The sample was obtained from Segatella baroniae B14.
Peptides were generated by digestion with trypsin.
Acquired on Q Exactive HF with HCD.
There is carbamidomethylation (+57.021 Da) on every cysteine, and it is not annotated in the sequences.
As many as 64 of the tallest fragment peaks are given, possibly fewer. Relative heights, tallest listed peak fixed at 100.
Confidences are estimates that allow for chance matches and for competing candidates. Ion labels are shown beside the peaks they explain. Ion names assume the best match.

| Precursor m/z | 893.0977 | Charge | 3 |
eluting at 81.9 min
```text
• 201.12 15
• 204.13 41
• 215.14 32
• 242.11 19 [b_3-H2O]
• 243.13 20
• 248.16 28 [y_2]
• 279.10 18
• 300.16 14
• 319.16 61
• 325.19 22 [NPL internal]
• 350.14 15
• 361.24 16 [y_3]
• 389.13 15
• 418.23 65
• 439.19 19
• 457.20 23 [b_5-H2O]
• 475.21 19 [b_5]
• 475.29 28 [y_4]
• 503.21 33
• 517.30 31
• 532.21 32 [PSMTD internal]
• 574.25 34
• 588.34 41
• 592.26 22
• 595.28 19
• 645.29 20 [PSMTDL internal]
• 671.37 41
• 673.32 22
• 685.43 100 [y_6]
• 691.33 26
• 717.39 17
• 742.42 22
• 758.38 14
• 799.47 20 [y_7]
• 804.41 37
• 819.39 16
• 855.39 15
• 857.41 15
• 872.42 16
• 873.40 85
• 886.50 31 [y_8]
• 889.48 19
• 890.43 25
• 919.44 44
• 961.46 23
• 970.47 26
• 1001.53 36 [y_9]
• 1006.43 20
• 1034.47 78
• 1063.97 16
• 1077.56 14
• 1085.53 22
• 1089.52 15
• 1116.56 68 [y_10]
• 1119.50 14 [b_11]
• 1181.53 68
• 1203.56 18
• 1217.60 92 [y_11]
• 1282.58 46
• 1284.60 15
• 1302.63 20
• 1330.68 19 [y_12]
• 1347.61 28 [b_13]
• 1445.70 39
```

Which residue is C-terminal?
That is lysine (K).

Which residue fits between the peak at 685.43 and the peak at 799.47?
The gap comes to 114.04. The residue that fits is asparagine (N), residue mass 114.04.

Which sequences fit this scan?
GTTSQPSMTDLLDITDDSNPLNITK
Assignment confidence: high

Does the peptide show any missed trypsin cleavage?
No site was missed.

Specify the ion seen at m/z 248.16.
m/z 248.16 is y_2: the last 2 residues (TK), charge 1+.